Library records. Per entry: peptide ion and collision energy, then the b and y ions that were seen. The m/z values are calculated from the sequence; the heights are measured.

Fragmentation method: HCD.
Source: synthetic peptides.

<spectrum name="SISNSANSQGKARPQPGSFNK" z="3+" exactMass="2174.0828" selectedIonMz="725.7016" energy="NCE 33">
<mass_to_charge>1286.696 1101.580 1030.543 1014.996 987.991 957.974 944.475 887.453 884.440 874.442 843.937 808.419 751.397 707.881 651.331 649.330 643.852 551.294 515.775 495.256 489.230 408.224 288.155 261.156 201.123 147.113</mass_to_charge>
<intensity>40 70 28 33 1000 20 218 338 31 75 281 242 164 46 22 175 96 44 26 20 24 46 90 90 362 61</intensity>
<ion>"y12" "y10" "y9" "b20^2+" "y19^2+" "b19^2+" "y18^2+" "y17^2+" "b18^2+" "y8" "y16^2+" "y15^2+" "y14^2+" "y13^2+" "b13^2+" "y6" "y12^2+" "y10^2+" "y9^2+" "y4" "b5" "y3" "b3" "y2" "b2" "y1"</ion>
</spectrum>

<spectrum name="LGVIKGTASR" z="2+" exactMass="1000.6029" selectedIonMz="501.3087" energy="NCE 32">
<mass_to_charge>888.526 831.505 740.466 732.436 619.352 568.382 491.257 444.767 434.236 416.256 383.265 366.722 333.188 310.180 270.181 262.151 175.119 171.113</mass_to_charge>
<intensity>63 48 12 430 873 13 1000 387 67 104 43 195 32 172 574 16 96 104</intensity>
<ion>"y9" "y8" "b8" "y7" "y6" "b6" "y5" "y9^2+" "y4" "y8^2+" "b4" "y7^2+" "y3" "y6^2+" "b3" "y2" "y1" "b2"</ion>
</spectrum>

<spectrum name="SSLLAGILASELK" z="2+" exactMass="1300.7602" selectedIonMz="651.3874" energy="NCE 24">
<mass_to_charge>1127.703 1014.619 901.535 830.498 773.477 755.466 660.393 642.382 564.355 547.309 529.298 476.271 472.277 401.239 389.239 288.155 260.197 175.071 147.113</mass_to_charge>
<intensity>31 331 880 1000 141 54 311 176 84 205 94 160 238 279 37 432 84 43 44</intensity>
<ion>"y11" "y10" "y9" "y8" "y7" "b8" "y6" "b7" "y11^2+" "y5" "b6" "y4" "b5" "b4" "y3" "b3" "y2" "b2" "y1"</ion>
</spectrum>

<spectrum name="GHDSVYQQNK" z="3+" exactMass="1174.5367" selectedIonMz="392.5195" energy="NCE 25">
<mass_to_charge>680.336 659.278 517.273 496.215 397.147 389.214 340.672 310.115 261.156 195.088 147.113 131.081</mass_to_charge>
<intensity>402 159 580 967 596 242 221 245 222 249 1000 373</intensity>
<ion>"y5" "b6" "y4" "b5" "b4" "y3" "y5^2+" "b3" "y2" "b2" "y1" "y2^2+"</ion>
</spectrum>

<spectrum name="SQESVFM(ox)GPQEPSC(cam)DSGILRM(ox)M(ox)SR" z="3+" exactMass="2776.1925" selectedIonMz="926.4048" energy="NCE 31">
<mass_to_charge>1281.558 1217.037 1173.521 1123.987 1082.545 1050.453 976.935 948.424 835.868 825.345 771.347 722.821 712.323 679.305 678.309 556.222 541.776 531.241 432.173 409.186 345.140 262.151 216.098 175.119</mass_to_charge>
<intensity>31 42 24 155 95 119 493 194 99 22 440 16 13 40 55 16 137 54 185 27 383 37 1000 81</intensity>
<ion>"y22^2+" "y21^2+" "y20^2+" "y19^2+" "y9" "y18^2+" "y17^2+" "y16^2+" "y14^2+" "b7" "y13^2+" "y12^2+" "y5" "y11^2+" "b6" "y4" "y9^2+" "b5" "b4" "y3" "b3" "y2" "b2" "y1"</ion>
</spectrum>

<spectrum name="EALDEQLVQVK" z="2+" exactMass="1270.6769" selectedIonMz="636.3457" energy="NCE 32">
<mass_to_charge>1142.642 1071.604 1026.510 958.520 898.452 843.493 799.383 714.451 686.299 586.392 571.824 558.241 536.306 479.764 473.308 429.198 422.250 374.240 357.729 314.171 246.181 201.087 147.113</mass_to_charge>
<intensity>32 311 9 894 18 478 39 432 46 644 5 36 23 6 845 79 5 753 15 72 470 1000 388</intensity>
<ion>"y10" "y9" "b9" "y8" "b8" "y7" "b7" "y6" "b6" "y5" "y10^2+" "b5" "y9^2+" "y8^2+" "y4" "b4" "y7^2+" "y3" "y6^2+" "b3" "y2" "b2" "y1"</ion>
</spectrum>

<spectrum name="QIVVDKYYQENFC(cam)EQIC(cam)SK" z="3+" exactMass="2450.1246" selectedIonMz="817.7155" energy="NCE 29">
<mass_to_charge>1768.731 1605.667 1442.604 1314.545 1185.503 1162.040 1105.498 1071.460 1055.964 1006.430 948.916 924.391 764.361 635.318 536.234 507.260 462.699 394.175 341.218 242.150 234.145 147.113</mass_to_charge>
<intensity>49 137 148 287 435 64 788 504 293 212 122 921 576 299 57 391 96 1000 56 356 365 135</intensity>
<ion>"y13" "y12" "y11" "y10" "y9" "y18^2+" "y17^2+" "y8" "y16^2+" "y15^2+" "y14^2+" "y7" "y6" "y5" "y8^2+" "y4" "y7^2+" "y3" "b3" "b2" "y2" "y1"</ion>
</spectrum>

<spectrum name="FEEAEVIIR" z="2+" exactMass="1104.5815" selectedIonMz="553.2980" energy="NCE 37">
<mass_to_charge>958.520 829.478 700.435 629.398 606.241 500.355 477.198 406.161 401.287 288.203 277.118 175.119</mass_to_charge>
<intensity>280 1000 575 307 6 389 13 65 211 128 423 275</intensity>
<ion>"y8" "y7" "y6" "y5" "b5" "y4" "b4" "b3" "y3" "y2" "b2" "y1"</ion>
</spectrum>

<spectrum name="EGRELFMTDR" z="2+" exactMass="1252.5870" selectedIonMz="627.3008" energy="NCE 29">
<mass_to_charge>1079.483 911.429 863.408 782.387 732.367 669.302 562.779 522.234 391.194 343.172 175.119</mass_to_charge>
<intensity>777 172 142 196 59 257 1000 85 52 70 954</intensity>
<ion>"b9" "y7" "b7" "y6" "b6" "y5" "y9^2+" "y4" "y3" "b3" "y1"</ion>
</spectrum>

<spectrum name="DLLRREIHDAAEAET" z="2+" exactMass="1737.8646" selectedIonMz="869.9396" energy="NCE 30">
<mass_to_charge>1148.617 812.426 810.410 783.447 745.889 710.371 654.405 610.331 591.262 574.812 517.299 498.303</mass_to_charge>
<intensity>37 424 324 33 75 264 55 63 30 1000 167 32</intensity>
<ion>"b9" "y14^2+" "b14^2+" "b6" "b13^2+" "b12^2+" "b5" "b10^2+" "y6" "b9^2+" "b8^2+" "b4"</ion>
</spectrum>

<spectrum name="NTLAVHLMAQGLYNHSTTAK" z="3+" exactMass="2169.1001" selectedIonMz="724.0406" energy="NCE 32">
<mass_to_charge>1534.768 1421.684 1290.644 1249.672 1219.607 1136.588 1091.548 1034.526 978.012 951.508 921.470 921.442 885.951 880.471 836.417 758.379 749.430 711.346 645.826 644.336 636.346 546.278 517.767 507.277 476.258 461.225 420.245 400.219 329.182 319.198 218.150 216.098 147.113</mass_to_charge>
<intensity>197 273 305 106 123 273 538 111 399 249 1000 1000 346 108 741 354 216 229 101 285 162 119 97 401 818 194 103 409 356 149 196 799 376</intensity>
<ion>"y14" "y13" "y12" "b12" "y11" "b11" "y10" "y9" "y18^2+" "b9" "y17^2+" "y8" "y16^2+" "b8" "y15^2+" "y7" "b7" "y13^2+" "y12^2+" "y6" "b6" "y10^2+" "y9^2+" "y5" "b9^2+" "y8^2+" "y4" "b4" "b3" "y3" "y2" "b2" "y1"</ion>
</spectrum>

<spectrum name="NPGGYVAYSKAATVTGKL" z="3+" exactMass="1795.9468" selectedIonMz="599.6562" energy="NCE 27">
<mass_to_charge>1209.684 1138.647 975.583 888.551 841.959 822.378 793.433 764.922 760.456 736.411 689.419 659.315 654.880 618.382 605.346 569.827 554.775 517.334 489.209 488.295 444.779 418.266 326.146 317.218 309.695 269.124 260.197 259.171 212.103 159.113 132.102</mass_to_charge>
<intensity>62 72 158 66 117 64 866 359 357 149 255 87 981 353 1000 458 33 164 49 236 98 419 84 255 47 77 201 35 699 21 303</intensity>
<ion>"y12" "y11" "y10" "y9" "y17^2+" "b8" "y16^2+" "y15^2+" "y8" "y14^2+" "y7" "b7" "y13^2+" "y6" "y12^2+" "y11^2+" "b11^2+" "y5" "b5" "y10^2+" "y9^2+" "y4" "b4" "y3" "y6^2+" "b3" "y2" "y5^2+" "b2" "y3^2+" "y1"</ion>
</spectrum>

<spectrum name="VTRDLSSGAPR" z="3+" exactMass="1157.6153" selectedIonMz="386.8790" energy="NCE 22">
<mass_to_charge>887.458 816.421 759.400 687.378 672.367 585.336 574.294 530.281 487.262 479.757 472.251 408.714 400.230 380.203 343.209 336.687 293.171 287.651 272.172 244.135 236.629 201.123 200.619 175.119 172.108 136.589</mass_to_charge>
<intensity>7 47 39 8 292 350 253 878 939 184 208 16 1000 36 175 122 70 65 353 275 83 82 24 50 15 34</intensity>
<ion>"b9" "b8" "b7" "y7" "b6" "b5" "y6" "y10^2+" "y5" "y9^2+" "b4" "b8^2+" "y4" "b7^2+" "y3" "b6^2+" "b5^2+" "y6^2+" "y2" "y5^2+" "b4^2+" "b2" "y4^2+" "y1" "y3^2+" "y2^2+"</ion>
</spectrum>